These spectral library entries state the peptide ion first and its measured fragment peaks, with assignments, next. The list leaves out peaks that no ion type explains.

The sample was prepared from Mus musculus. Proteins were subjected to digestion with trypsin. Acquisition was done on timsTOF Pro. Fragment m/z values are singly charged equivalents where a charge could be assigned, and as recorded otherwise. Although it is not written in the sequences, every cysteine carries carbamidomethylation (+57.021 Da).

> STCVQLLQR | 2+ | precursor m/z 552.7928
416.260	32	y3
458.755	10	y7++
529.345	42	y4
640.375	24	y5-NH3
657.399	100	y5
671.318	10	b6-H2O
756.467	66	y6
916.494	42	y7
Confidence: secure, 99%

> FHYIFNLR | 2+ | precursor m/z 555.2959
285.131	16	b2
375.203	4	internal IFN
385.212	2	y3-NH3
448.195	11	b3
532.291	4	y4-NH3
549.308	16	y4
561.278	2	b4
645.373	2	y5-NH3
662.394	44	y5
825.460	100	y6
962.509	25	y7
Confidence: secure, 99%